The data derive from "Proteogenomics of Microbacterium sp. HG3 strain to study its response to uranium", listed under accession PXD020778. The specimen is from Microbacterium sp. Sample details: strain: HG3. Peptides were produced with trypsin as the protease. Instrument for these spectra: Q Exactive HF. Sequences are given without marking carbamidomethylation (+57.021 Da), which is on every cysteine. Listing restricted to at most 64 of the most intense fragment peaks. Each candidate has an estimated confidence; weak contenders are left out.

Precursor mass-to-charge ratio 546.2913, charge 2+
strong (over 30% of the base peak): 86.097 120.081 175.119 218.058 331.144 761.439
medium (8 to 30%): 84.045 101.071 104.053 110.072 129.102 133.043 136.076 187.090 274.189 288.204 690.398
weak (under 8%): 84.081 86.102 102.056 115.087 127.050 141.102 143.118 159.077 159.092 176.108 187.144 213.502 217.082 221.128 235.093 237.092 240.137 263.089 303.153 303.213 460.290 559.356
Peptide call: CGLAMVATLR (confidence 99%)
Modifications: only the fixed ones | Calculated monoisotopic mass: 1090.5627 Da | Share of listed intensity explained: 57% | Bond coverage: 7 of 9 | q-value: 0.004 | Specificity: one end was not made by the enzyme
Explained peaks: 86.097 [L/I immonium], 175.119 [y1], 331.144 [b3], 218.058 [b2], 761.439 [y7], 104.053 [M immonium], 690.398 [y6], 288.204 [y2], 133.043 [a1], 460.290 [y4], 559.356 [y5], 303.153 [a3]